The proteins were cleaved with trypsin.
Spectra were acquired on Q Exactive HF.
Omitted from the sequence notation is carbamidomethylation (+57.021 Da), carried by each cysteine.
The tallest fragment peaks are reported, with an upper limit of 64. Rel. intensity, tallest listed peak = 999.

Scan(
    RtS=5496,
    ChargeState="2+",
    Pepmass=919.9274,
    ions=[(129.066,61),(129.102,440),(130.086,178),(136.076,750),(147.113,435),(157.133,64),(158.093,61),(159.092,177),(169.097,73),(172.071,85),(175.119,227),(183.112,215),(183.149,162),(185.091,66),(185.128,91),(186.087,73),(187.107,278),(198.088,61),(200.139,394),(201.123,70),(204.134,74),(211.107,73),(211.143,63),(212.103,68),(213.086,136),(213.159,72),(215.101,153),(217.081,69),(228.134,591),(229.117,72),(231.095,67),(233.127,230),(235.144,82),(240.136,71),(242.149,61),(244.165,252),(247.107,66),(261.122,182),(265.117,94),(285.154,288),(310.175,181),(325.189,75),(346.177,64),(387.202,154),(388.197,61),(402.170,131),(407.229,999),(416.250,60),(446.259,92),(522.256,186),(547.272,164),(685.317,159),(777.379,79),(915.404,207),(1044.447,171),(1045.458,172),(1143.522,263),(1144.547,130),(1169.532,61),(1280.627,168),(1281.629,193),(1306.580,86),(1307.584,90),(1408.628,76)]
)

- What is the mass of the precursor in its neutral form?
  Mass (neutral) 1837.840 Da, computed as (m/z − 1.00728) × 2.

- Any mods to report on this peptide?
  No, nothing to report.

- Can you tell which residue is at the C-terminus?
  Lysine, written K.

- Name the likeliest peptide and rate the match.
  INGFTYVETEYDPYK 0.99

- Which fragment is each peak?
  * 129.10 = y1-H2O
* 130.09 = y1-NH3
* 136.08 = imm(Y)
* 147.11 = y1
* 172.07 = internal NG
* 185.09 = internal DP-CO
* 200.14 = a2
* 201.12 = internal VE-CO
* 211.11 = b2-NH3
* 213.09 = internal DP
* 228.13 = b2
* 229.12 = internal VE
* 231.10 = internal ET
* 233.13 = internal PY-CO
* 247.11 = internal TY-H2O
* 261.12 = internal PY
* 265.12 = internal TY
* 285.15 = b3
* 310.18 = y2
* 407.23 = y3
* 522.26 = y4
* 685.32 = y5
* 915.40 = y7
* 1044.45 = y8
* 1045.46 = y8 M+1
* 1143.52 = y9
* 1306.58 = y10
* 1307.58 = y10 M+1

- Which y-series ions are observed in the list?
  y1, y2, y3, y4, y5, y7, y8, y9 and y10.

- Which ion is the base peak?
  The annotation at m/z 407.229 is y3, which stands for the last 3 residues (PYK), charge 1+.

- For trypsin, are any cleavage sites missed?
  No.